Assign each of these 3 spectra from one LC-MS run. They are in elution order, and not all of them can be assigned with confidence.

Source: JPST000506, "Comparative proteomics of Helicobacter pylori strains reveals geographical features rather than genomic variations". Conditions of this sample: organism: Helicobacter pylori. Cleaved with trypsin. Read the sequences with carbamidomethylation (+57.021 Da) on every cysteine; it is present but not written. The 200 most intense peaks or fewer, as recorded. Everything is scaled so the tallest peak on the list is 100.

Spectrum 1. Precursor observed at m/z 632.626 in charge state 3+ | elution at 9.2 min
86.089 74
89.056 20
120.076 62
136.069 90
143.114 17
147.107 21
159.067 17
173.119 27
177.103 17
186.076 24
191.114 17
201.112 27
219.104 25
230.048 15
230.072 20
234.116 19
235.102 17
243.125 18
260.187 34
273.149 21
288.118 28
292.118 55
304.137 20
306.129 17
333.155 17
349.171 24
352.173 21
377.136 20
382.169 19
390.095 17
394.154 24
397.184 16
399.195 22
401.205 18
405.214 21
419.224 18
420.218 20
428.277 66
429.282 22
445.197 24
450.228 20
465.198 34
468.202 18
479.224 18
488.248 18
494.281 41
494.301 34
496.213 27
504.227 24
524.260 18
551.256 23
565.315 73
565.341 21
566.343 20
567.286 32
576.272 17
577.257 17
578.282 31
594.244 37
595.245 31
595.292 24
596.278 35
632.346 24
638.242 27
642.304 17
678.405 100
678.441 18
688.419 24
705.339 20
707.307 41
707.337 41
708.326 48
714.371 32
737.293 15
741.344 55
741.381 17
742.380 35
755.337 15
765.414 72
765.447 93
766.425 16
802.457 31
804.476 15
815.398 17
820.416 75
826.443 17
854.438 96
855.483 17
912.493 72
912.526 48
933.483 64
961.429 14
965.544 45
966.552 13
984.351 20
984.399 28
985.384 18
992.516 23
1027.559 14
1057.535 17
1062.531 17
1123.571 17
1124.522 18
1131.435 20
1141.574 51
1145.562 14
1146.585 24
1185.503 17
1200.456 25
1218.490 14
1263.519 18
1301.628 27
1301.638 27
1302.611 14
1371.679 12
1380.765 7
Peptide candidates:
1) FAYGGVCNN(+0.98)FSIASFLK (50%)
2) FAYGGVCN(+0.98)NFSIASFLK (45%)
Positional isomers that this scan does not fully resolve.
Fragment matches, assuming the first:
120.076  a1
147.107  y1
191.114  a2
219.104  b2
260.187  y2
382.169  b3
419.224  int FSIA
494.301  y4
496.213  b5
565.341  y5
567.286  a6
577.257  b6-H2O
595.292  b6
642.304  y11-H2O²⁺
678.405  y6
737.293  b7-H2O
755.337  b7
765.447  y7
912.526  y8
984.399  b9
1027.559  y9
1123.571  y10-H2O
1124.522  y10-NH3
1131.435  b10
1141.574  y10
1200.456  b11-H2O
1218.490  b11
1301.628  y11
1302.611  y11 isotope

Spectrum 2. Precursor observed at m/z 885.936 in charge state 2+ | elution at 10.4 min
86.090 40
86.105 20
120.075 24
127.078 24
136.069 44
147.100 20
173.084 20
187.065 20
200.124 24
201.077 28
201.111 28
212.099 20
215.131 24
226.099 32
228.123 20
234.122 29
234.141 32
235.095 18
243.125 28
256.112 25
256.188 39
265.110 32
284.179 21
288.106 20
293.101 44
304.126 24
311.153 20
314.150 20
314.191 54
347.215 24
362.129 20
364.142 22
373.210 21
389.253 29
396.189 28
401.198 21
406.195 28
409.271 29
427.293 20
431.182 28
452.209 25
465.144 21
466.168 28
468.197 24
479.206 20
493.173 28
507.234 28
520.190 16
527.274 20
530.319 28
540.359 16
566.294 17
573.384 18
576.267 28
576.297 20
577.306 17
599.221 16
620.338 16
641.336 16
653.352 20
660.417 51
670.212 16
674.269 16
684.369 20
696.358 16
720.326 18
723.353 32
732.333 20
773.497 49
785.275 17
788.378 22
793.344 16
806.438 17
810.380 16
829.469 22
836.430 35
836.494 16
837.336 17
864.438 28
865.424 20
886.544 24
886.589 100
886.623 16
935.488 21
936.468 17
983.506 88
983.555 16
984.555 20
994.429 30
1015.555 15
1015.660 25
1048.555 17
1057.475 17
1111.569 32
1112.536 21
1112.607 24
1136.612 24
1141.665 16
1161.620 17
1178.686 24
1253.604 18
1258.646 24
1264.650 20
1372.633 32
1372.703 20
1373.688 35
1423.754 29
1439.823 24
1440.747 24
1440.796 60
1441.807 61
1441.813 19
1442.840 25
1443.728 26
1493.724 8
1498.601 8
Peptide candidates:
1) LN(+0.98)VANFQFLFNMGVR (85%)
2) LNVAN(+0.98)FQFLFNMGVR (5%)
Positional isomers that this scan does not fully resolve.
Fragment matches, assuming the first:
212.099  b2-NH3
311.153  b3-NH3
314.191  y3-NH3
576.297  y5
723.353  y6
788.378  b7
836.430  y7
935.488  b8
983.506  y8
1048.555  b9
1111.569  y9
1258.646  y10
1372.703  y11
1440.747  b12
1443.728  y12

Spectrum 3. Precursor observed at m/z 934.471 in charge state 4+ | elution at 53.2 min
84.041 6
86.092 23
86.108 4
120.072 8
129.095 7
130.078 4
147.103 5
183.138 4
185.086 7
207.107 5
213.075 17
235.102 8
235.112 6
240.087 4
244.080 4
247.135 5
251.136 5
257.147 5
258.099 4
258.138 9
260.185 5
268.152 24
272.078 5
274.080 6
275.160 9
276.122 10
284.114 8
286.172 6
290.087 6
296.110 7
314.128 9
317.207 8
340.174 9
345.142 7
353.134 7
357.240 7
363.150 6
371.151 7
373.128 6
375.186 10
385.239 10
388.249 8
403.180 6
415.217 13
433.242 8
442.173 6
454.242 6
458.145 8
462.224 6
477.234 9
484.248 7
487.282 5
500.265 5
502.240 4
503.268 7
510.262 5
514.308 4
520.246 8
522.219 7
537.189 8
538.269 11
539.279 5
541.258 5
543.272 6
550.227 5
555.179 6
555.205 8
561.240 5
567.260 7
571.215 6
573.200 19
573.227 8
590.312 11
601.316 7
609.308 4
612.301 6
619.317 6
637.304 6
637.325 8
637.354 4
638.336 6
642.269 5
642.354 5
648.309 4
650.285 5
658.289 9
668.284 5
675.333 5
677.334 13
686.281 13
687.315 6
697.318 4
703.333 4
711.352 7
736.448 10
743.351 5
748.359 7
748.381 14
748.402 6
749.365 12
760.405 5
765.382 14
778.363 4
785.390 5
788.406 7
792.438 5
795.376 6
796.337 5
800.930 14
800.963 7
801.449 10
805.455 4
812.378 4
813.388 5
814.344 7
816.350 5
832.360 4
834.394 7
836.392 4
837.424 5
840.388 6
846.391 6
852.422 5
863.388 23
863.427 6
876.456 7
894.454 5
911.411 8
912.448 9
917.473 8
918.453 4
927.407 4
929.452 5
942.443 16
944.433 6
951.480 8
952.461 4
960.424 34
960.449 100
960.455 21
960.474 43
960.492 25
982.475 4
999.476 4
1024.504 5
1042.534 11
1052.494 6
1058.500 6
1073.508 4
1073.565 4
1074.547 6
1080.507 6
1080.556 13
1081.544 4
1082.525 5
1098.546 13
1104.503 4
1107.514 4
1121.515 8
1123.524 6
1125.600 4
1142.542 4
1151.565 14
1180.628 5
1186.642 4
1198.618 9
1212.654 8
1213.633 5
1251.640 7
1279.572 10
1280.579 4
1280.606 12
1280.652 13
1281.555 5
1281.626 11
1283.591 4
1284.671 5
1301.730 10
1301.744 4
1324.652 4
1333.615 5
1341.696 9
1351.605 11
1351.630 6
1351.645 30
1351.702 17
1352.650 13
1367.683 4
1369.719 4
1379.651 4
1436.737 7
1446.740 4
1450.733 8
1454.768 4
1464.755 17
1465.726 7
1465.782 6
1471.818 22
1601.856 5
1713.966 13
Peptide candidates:
1) VSVVFQSFGFVPIETPHLEYAEALLPDASSDIQK via the M+1 peak (90%)
Fragment matches:
84.041  Imm-E-H2O
86.092  Imm-L/I
258.138  y2-NH3
268.152  b3-H2O
275.160  y2
286.172  b3
357.240  a4
385.239  b4
388.249  y3
503.268  y4
514.308  b5-H2O
590.312  y5
642.354  b6-H2O
677.334  y6
748.381  y7
863.388  y8
876.456  b8-H2O
894.454  b8
942.443  y9-H2O
951.480  b9
960.455  y9
1073.508  y10
1080.556  b10-H2O
1081.544  b10-NH3
1098.546  b10
1186.642  y11